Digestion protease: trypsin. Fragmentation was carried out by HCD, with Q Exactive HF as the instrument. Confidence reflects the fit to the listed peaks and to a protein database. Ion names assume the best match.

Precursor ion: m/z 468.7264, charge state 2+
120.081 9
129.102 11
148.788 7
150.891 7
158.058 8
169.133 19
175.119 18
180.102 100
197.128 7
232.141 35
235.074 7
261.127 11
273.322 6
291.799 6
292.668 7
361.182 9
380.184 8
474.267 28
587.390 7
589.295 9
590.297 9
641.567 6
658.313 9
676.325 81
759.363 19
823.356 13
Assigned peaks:
y1 +R	175.119
y2 +G	232.141
y3 +E	361.182
y4 +L	474.267
y5 +D	589.295
y6 +S	676.325
y7 +M[Oxidation]	823.356
b2 +LM[Oxidation]	261.127
y6-H2O	658.313
y7-CH4SO	759.363
b2-CH4SO	197.128
int M[Oxidation]S	235.074
Potential peptides: {"LM[Oxidation]SDLEGR": "99%"}
Modifications: oxidation on M2
Theoretical neutral mass: 935.4382 Da
Precursor error: +0.0 ppm
Backbone bonds with an ion: 7 of 7
Residues whose order the peaks leave open: none